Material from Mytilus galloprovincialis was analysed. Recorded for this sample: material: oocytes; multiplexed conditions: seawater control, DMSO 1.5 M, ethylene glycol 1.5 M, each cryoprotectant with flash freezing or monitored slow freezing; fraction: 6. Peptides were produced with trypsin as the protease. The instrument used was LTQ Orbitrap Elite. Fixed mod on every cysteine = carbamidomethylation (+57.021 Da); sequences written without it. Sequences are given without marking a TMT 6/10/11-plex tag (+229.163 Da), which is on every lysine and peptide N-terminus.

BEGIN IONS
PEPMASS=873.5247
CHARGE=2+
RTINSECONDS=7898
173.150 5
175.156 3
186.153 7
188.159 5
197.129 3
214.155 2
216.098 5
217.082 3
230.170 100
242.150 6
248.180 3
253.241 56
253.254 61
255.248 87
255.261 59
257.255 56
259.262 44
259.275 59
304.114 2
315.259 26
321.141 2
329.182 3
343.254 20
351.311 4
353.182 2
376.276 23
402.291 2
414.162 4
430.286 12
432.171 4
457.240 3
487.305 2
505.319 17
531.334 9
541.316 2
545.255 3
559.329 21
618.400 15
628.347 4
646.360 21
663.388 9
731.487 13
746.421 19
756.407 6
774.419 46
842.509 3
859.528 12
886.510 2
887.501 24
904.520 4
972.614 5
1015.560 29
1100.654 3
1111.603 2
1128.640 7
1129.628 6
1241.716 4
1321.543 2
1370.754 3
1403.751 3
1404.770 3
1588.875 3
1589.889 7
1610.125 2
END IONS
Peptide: ISESQIQLLEK (high)
Precursor mass error: +0.5 ppm; Cleavages seen: 10 of 10; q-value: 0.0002; Protein: Vitellogenin (MGAL_10B083961, A0A8B6F3S5); Species: Mytilus galloprovincialis; Observed mass: 1745.035 Da; Order not fixed by the main ion series: none
Fragment assignments: 230.170 -> cleaved tag, 304.114 -> internal-SES, 315.259 -> a1, 329.182 -> internal-SQI, 343.254 -> b1, 376.276 -> y1, 402.291 -> a2, 430.286 -> b2, 432.171 -> internal-SESQ, 457.240 -> internal-SQIQ, 487.305 -> y2-H2O, 505.319 -> y2, 531.334 -> a3, 541.316 -> b3-H2O, 559.329 -> b3, 618.400 -> y3, 628.347 -> b4-H2O, 646.360 -> b4, 731.487 -> y4, 746.421 -> a5, 756.407 -> b5-H2O, 774.419 -> b5, 842.509 -> y5-NH3, 887.501 -> b6, 1015.560 -> b7, 1100.654 -> a8, 1128.640 -> b8